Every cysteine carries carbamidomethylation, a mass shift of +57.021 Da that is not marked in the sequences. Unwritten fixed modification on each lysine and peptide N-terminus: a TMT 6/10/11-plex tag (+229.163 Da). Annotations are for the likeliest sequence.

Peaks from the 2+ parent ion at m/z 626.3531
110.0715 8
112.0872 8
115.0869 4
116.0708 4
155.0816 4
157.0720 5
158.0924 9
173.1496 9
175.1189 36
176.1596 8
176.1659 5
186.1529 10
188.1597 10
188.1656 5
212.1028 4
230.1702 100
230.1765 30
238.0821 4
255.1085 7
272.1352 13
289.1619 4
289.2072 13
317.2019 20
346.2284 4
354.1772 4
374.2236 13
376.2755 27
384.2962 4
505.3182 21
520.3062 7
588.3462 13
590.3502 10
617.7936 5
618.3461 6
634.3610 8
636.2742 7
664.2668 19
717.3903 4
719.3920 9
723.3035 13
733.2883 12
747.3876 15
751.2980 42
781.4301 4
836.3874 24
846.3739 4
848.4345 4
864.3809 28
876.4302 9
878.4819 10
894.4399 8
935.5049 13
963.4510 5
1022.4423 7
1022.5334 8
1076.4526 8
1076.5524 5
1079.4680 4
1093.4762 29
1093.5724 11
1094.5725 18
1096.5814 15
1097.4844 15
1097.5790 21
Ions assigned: [(230.1702, "cleaved tag"), (289.2072, "a1"), (317.2019, "b1"), (346.2284, "a2"), (374.2236, "b2"), (376.2755, "y1"), (505.3182, "y2"), (590.3502, "a4"), (618.3461, "b4"), (634.3610, "y3"), (719.3920, "a5"), (747.3876, "b5"), (781.4301, "y4"), (848.4345, "a6"), (876.4302, "b6"), (878.4819, "y5"), (935.5049, "y6")]
Top candidate: SGPFEEK
Assignment confidence: firm
Mods: only the fixed ones
Theoretical neutral mass: 1250.6912 Da
Mass error: +0.3 ppm
Intensity explained: 35%
Backbone bonds with an ion: 6 of 6
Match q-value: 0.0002
Source protein: Large ribosomal subunit protein uL2m (MRPL2, Q5T653)
Taxon: Homo sapiens
Neutral mass: 1250.692 Da
Order not shown by the fragments: none

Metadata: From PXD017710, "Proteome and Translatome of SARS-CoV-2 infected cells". Sampled organism(s): Homo sapiens. Sample details: run type: fraction series; material: cells; fraction: 3. Proteins were proteolysed with trypsin. Measured on Q Exactive HF (HCD).